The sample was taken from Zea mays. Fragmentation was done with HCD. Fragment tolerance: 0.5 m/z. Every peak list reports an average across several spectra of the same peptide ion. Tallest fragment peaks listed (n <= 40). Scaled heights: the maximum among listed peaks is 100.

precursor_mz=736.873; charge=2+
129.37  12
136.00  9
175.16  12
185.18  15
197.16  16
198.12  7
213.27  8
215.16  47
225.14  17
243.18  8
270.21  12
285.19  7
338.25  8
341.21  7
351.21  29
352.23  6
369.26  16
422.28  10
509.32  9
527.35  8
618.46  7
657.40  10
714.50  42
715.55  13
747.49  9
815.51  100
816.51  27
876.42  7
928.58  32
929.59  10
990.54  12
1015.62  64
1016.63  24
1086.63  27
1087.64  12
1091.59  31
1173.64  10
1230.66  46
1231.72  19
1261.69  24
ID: EIGSASITGGYVYR
Confidence: 0.99
Modifications: none; Elemental formula: C65H101N17O22; Share of listed intensity explained: 70%; Residues the ladder does not order: E1-I2, G10-V12
Annotated peaks:
175.16: y1 +R
338.25: y2 +Y
657.40: y5 +GYV
714.50: y6 +G
815.51: y7 +T
928.58: y8 +I
1015.62: y9 +S
1086.63: y10 +A
1173.64: y11 +S
1230.66: y12 +G
243.18: b2 +EI
816.51: b9
225.14: b2-18
369.26: b4-18
527.35: b6-18
215.16: a2
715.55: y6+i
929.59: y8+i
1016.63: y9+i
1087.64: y10+i
1231.72: y12+i